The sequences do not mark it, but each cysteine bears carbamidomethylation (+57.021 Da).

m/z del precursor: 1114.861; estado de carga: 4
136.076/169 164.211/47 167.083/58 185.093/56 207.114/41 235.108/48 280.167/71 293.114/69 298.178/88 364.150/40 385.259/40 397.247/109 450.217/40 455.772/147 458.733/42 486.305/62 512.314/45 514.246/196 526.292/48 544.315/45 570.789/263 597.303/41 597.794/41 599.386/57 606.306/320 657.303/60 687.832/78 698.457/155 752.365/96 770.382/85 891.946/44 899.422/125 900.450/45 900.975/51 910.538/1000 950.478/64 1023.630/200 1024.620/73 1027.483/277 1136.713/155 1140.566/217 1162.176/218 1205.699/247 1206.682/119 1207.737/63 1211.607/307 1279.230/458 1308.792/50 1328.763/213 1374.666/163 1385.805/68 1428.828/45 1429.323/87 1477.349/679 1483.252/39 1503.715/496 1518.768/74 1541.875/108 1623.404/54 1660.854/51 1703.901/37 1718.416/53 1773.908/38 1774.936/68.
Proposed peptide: NADRAELEQIAYEPSLVFSPTEFRTVALTAILPDVITPIR 0.99
Molecular formula: C202H323N51O62 | Monoisotopic mass: 4455.3690 Da | Cleavages seen: 22 of 39 | Organism: Pogona vitticeps | Measured neutral mass: 4455.415 Da | Stretches of unproven order: N1-E6, S15-L16, P20-L28, P33-D34, P38-R40
Peaks accounted for:
136.076/169 [imm Y] 164.211/47 [?] 167.083/58 [int PS-H2O] 185.093/56 [int PS] 207.114/41 [int AY-CO] 235.108/48 [int AY] 280.167/71 [int PSL-H2O] 293.114/69 [int YE] 298.178/88 [int PSL] 364.150/40 [int AYE] 385.259/40 [y3] 397.247/109 [int PSLV] 450.217/40 [b8²⁺] 455.772/147 [y8²⁺] 458.733/42 [?] 486.305/62 [y4] 512.314/45 [y9²⁺] 514.246/196 [b9²⁺] 526.292/48 [int PDVIT] 544.315/45 [int PSLVF] 570.789/263 [b10²⁺] 597.303/41 [b11-H2O²⁺] 597.794/41 [b11-NH3²⁺] 599.386/57 [y5] 606.306/320 [b11²⁺] 657.303/60 [b6] 687.832/78 [b12²⁺] 698.457/155 [y6] 752.365/96 [b13²⁺] 770.382/85 [b7] 891.946/44 [b16-H2O²⁺] 899.422/125 [b8] 900.450/45 [?] 900.975/51 [?] 910.538/1000 [y8] 950.478/64 [b17²⁺] 1023.630/200 [y9] 1024.620/73 [?] 1027.483/277 [b9] 1136.713/155 [y10] 1140.566/217 [b10] 1162.176/218 [y21²⁺] 1205.699/247 [y22²⁺] 1206.682/119 [?] 1207.737/63 [y11] 1211.607/307 [b11] 1279.230/458 [y23²⁺] 1308.792/50 [y12] 1328.763/213 [y24²⁺] 1374.666/163 [b12] 1385.805/68 [?] 1428.828/45 [y26²⁺] 1429.323/87 [y26²⁺ isotope] 1477.349/679 [y27²⁺] 1483.252/39 [?] 1503.715/496 [b13] 1518.768/74 [?] 1541.875/108 [y28²⁺] 1623.404/54 [y29²⁺] 1660.854/51 [b30²⁺] 1703.901/37 [?] 1718.416/53 [?] 1773.908/38 [b32²⁺] 1774.936/68 [?].

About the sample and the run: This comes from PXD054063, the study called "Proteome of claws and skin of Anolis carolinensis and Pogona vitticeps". The study's record names Anolis carolinensis and Pogona vitticeps. Experimental condition: material: back skin. Digestion protease: trypsin. Data were collected with HCD fragmentation on Orbitrap Exploris 480.